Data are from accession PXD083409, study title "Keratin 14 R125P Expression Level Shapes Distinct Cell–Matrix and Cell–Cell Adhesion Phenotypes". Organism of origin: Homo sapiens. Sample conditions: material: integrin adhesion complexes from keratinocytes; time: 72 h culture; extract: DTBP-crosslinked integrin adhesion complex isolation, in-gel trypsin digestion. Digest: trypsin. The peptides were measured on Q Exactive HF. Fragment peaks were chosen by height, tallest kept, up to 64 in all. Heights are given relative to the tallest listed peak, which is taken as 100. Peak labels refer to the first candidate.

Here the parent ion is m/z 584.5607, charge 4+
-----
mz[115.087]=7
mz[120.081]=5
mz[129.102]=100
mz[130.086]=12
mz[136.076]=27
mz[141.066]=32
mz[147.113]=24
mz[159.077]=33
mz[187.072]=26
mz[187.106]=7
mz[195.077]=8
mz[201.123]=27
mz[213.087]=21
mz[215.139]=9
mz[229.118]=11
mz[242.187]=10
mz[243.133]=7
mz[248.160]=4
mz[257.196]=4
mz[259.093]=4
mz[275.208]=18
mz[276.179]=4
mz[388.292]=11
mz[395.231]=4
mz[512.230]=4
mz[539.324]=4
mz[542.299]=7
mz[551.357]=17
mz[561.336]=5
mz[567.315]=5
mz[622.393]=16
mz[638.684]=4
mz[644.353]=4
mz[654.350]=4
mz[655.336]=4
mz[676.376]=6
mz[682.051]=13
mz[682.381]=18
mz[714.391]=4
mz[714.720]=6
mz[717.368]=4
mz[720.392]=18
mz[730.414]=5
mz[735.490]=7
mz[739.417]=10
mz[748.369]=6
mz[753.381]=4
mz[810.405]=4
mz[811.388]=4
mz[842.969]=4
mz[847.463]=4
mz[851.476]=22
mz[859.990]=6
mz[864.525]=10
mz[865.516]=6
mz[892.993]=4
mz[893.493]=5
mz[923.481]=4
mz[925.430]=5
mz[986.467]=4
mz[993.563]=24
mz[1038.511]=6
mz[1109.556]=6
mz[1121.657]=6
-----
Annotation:
ion	m/z
y1	147.113
y2	275.208
y3	388.292
y4	551.357
y4++	276.179
y5	622.393
y7	864.525
y8	993.563
y9	1121.657
y9++	561.336
y12++	739.417
y14++	859.990
b2	187.072
y1-H2O	129.102
y1-NH3	130.086
y2-H2O	257.196
y12-H2O++	730.414
y14-NH3++	851.476
a2	159.077
imm(Y)	136.076
Suggested sequence: ADLE[+57.0215]MQIENLKEELAYLKK [35%] / [+57.0215]-ADLEMQIENLKEELAYLKK [15%] / ADLEM[+57.0215]QIENLKEELAYLKK [10%]
Same sequence; the site is what is uncertain.